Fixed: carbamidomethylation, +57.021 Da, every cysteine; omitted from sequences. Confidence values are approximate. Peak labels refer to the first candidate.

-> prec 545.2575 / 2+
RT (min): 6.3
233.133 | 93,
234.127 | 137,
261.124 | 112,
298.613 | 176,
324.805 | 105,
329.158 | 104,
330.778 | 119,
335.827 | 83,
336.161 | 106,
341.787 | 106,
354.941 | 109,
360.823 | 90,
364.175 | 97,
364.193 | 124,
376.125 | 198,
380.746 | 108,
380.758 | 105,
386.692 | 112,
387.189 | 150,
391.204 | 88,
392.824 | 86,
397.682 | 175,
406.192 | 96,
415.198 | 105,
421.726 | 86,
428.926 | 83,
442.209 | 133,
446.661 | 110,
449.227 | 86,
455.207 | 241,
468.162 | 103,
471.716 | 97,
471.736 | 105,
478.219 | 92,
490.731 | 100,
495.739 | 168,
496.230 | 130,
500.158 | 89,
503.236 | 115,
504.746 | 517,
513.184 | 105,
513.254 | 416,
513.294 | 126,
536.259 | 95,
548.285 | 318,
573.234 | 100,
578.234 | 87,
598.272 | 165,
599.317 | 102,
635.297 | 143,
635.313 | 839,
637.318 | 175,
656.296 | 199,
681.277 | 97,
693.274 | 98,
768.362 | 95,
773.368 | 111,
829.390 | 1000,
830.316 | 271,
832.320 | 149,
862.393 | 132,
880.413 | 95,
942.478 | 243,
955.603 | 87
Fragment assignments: 548.29 [y5] | 635.31 [y6 +S] | 386.69 [y7^2 +H] | 829.39 [y8 +G] | 415.20 [y8^2] | 942.48 [y9 +L] | 471.74 [y9^2] | 261.12 [b2 +M[Oxidation]L] | 455.21 [b4 +GH] | 830.32 [b8] | 406.19 [y8-H2O^2] | 391.20 [b4-CH4SO] | 233.13 [a2] | 536.26 [p-H2O^2] | 376.13 [SACG internal]
Top candidate: M[Oxidation]LGHSACGLK
Probability correct: 99%
Mods: oxidation on M1; Formula: C44H76N14O14S2; Precursor mass error: -9.4 ppm; Matched intensity: 38%; Cleavages seen: 6 of 9; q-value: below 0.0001; From protein: NLR family pyrin domain containing 13 (NLRP13, G3MYV6); Location: 752-761; Species: Bos taurus; Order not fixed by the main ion series: A6-G8, L9-K10

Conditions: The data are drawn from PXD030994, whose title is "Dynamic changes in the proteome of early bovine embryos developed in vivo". Sample organism: Bos taurus. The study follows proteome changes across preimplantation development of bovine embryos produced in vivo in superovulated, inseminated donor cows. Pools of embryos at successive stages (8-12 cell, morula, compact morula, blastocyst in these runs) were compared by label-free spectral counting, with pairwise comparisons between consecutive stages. Sample details: strain: Holstein (donor dams); material: pooled embryos; setting: developed in vivo; time: 8-12 cell stage. Digestion: trypsin. Acquisition instrument: timsTOF Pro.